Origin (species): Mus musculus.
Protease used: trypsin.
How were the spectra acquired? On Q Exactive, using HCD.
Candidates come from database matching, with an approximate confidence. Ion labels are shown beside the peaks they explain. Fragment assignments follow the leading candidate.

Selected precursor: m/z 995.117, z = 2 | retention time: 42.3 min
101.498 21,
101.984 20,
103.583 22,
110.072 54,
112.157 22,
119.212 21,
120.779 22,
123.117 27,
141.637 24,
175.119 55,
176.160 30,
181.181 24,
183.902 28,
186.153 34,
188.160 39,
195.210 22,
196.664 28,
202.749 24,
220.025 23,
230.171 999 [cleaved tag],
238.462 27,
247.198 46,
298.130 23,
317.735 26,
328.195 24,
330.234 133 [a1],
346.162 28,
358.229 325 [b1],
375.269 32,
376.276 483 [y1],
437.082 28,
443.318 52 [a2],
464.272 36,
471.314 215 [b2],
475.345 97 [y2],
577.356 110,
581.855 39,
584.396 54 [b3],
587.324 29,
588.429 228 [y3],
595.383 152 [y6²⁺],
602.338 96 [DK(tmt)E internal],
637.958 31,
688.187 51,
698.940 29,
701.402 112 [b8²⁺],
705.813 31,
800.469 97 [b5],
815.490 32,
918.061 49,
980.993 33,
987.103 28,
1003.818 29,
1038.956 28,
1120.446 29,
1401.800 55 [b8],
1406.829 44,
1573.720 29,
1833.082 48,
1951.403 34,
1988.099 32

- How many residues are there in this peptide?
  Its length is 11 residues.

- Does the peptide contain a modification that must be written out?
  The answer is yes: a TMT 6/10/11-plex tag on the N-terminus, a TMT 6/10/11-plex tag on K6 and a TMT 6/10/11-plex tag on K11.

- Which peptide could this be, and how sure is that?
  (tmt)-QIITDK(tmt)EDLVK(tmt)
Posterior probability: 0.99